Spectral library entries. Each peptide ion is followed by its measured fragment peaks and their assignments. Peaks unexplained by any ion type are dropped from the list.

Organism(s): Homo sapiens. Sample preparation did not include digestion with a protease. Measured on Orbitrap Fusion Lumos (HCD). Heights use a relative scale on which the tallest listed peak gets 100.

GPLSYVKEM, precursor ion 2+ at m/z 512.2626
127.087:55 (a2+)
136.076:100 (imm. Y)
150.058:18 (y1+)
155.081:79 (b2+)
240.170:9 (a3+)
261.090:16 (y2-H2O+)
268.165:18 (b3+)
298.176:12 (int. PLS)
350.171:13 (int. SYV)
355.197:9 (b4+)
364.187:8 (int. LSY)
407.195:42 (y3+)
463.256:12 (int. LSYV)
483.753:9 (y8++)
506.264:18 (y4+)
669.327:13 (y5+)
756.360:52 (y6+)
869.439:22 (y7+)
874.464:7 (b8+)
ID confidence: confident, 99%